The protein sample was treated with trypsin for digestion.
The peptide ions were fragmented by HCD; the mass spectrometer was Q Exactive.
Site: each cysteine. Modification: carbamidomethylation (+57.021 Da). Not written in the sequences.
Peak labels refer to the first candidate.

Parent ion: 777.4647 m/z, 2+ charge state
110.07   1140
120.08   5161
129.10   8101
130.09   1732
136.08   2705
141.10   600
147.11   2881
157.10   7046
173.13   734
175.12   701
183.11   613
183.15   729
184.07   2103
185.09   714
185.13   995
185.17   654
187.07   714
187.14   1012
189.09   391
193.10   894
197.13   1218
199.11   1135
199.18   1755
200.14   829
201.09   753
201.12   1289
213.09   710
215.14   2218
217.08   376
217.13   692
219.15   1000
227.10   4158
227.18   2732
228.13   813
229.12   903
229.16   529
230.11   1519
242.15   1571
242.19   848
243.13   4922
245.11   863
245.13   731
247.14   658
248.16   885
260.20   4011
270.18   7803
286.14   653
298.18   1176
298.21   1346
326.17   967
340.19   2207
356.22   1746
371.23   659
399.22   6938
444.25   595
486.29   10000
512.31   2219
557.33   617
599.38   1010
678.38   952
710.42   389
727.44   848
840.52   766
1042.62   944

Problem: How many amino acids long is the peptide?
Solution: The peptide has 13 residues.

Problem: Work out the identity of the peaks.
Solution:
  129.10 a1
  130.09 y1-NH3
  147.11 y1
  157.10 b1
  187.14 internal IT-CO
  197.13 internal IT-H2O
  199.11 internal PE-CO
  215.14 internal IT
  227.10 internal PE
  242.15 internal LQ
  242.19 a2
  243.13 internal LE
  260.20 y2
  270.18 b2
  340.19 internal IPE
  356.22 internal LEI
  371.23 a3
  399.22 b3
  444.25 internal TTLQ
  486.29 y4
  512.31 b4
  599.38 y5
  710.42 y6-NH3
  727.44 y6
  840.52 y7
  1042.62 y9

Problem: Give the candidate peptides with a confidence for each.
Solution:
* (carb)-LLEITTLQIPEIK | 90%

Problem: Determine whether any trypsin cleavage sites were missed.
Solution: The peptide contains none.

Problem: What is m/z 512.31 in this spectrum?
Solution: mz=512.31; ion=b4; description=the first 4 residues (LLEI), charge 1+

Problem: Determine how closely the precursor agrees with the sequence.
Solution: The m/z should be 777.4611 in theory, so the error is +4.7 ppm.